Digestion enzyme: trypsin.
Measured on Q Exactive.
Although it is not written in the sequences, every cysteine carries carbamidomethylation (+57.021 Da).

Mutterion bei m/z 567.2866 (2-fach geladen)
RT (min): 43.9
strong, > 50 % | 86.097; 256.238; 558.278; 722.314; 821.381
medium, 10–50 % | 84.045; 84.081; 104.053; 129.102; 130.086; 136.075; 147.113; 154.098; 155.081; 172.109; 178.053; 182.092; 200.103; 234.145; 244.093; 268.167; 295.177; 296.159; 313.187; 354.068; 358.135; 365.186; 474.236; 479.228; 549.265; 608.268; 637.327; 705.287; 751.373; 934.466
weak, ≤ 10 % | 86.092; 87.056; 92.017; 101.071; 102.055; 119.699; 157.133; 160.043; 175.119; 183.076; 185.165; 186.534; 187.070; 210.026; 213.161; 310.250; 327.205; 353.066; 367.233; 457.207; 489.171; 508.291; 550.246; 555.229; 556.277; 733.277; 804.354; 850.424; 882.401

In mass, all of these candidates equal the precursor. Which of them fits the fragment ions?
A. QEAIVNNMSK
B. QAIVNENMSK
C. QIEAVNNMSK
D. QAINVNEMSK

The answer is B. The number of matched b and y ions is 4 for A, 10 for B, 4 for C and 8 for D.

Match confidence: almost certain
Identified fragments:
- immonium E-18, 84.045
- immonium K-17, 84.081
- immonium L/I, 86.097
- immonium N, 87.056
- a_1, 101.071
- immonium E, 102.055
- immonium M, 104.053
- y_1-18, 129.102
- y_1-17, 130.086
- y_1, 147.113
- a_2, 172.109
- b_2-18, 182.092
- b_2-17, 183.076
- internal IV-28, 185.165
- b_2, 200.103
- internal IV, 213.161
- y_2, 234.145
- internal NE, 244.093
- b_3-18, 295.177
- b_3-17, 296.159
- b_3, 313.187
- internal IVN, 327.205
- internal NEN, 358.135
- y_3, 365.186
- internal VNEN, 457.207
- y_4, 479.228
- b_5-18, 508.291
- precursor-18^2+, 558.278
- y_5, 608.268
- b_6-18, 637.327
- y_6-17, 705.287
- y_6, 722.314
- b_7-18, 751.373
- y_7-17, 804.354
- y_7, 821.381
- y_8, 934.466